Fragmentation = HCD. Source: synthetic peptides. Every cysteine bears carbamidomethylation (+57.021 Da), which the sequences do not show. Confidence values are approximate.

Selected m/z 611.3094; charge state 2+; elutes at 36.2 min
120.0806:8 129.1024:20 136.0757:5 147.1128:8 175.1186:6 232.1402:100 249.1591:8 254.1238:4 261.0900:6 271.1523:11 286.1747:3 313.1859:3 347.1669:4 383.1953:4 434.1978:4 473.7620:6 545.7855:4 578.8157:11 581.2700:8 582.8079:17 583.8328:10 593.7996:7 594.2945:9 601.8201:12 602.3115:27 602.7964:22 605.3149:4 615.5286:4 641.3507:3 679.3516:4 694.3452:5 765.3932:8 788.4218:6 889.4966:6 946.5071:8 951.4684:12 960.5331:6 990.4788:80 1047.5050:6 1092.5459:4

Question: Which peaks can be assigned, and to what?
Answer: imm. F (120.0806) | y(1) (175.1186) | y(2) (232.1402) | b(3)-NH3 (254.1238) | b(3) (271.1523) | y(3) (347.1669) | y(7)(2+) (383.1953) | y(4) (434.1978) | y(9)-NH3(2+) (545.7855) | y(5) (581.2700) | y(10)(2+) (582.8079) | prec-H2O(2+) (602.3115) | prec-NH3(2+) (602.7964) | b(6) (641.3507) | y(6) (694.3452) | y(7) (765.3932) | b(7) (788.4218) | y(8) (951.4684) | b(9) (990.4788) | b(10) (1047.5050)

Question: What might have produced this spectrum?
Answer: GGRWALFSDGR
Confidence: near certain
Not ruled out: nothing close